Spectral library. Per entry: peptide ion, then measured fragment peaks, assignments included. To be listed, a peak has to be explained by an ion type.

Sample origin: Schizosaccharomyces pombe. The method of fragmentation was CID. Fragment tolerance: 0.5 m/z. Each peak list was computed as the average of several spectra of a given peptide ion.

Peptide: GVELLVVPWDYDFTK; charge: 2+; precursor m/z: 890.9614
512.30	7	b5+
593.30	3	b6-H2O+
611.20	22	b6+
682.40	4	a7+
692.40	3	b7-H2O+
710.40	43	b7+
711.40	9	b7+ iso1
993.50	1	b9+
1071.30	100	y8+
1072.40	33	y8+ iso1
1170.40	39	y9+
1171.50	14	y9+ iso1
1269.50	14	y10+
1270.60	7	y10+ iso1
1382.60	3	y11+
1383.60	1	y11+ iso1
1533.70	1	b13+
1634.80	1	b14+
Match confidence: 0.99

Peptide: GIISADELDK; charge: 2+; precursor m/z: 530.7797
171.10	6	b2+
262.20	4	y2+
284.20	10	b3+
371.30	9	b4+
424.20	7	b5-H2O+
442.30	7	b5+
445.80	68	y8++
504.40	6	y4+
521.90	25	prec-H2O++
619.30	30	y5+
690.40	29	y6+
759.40	3	y7-H2O+
777.30	100	y7+
778.40	7	y7+ iso1
799.40	7	b8+
890.40	61	y8+
891.50	5	y8+ iso1
914.40	8	b9+
Match confidence: 0.99

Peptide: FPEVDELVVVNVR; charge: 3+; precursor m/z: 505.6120
175.00	4	y1+
227.20	8	b2-H2O+
244.30	8	y4++
274.20	5	y2+
293.70	48	y5++
343.30	12	y6++
388.30	59	y3+
389.20	8	y3+ iso1
415.70	8	b7++
465.40	41	b8++
470.30	8	y4-NH3+
487.30	93	y4+
488.30	23	y4+ iso1
514.70	15	b9++
564.30	26	b10++
586.40	100	y5+
587.40	21	y5+ iso1
671.10	6	b12++
685.30	9	y6+
717.30	9	b6+
830.30	70	b7+
831.30	20	b7+ iso1
929.40	63	b8+
930.40	22	b8+ iso1
1028.40	18	b9+
1029.50	7	b9+ iso1
Match confidence: 0.99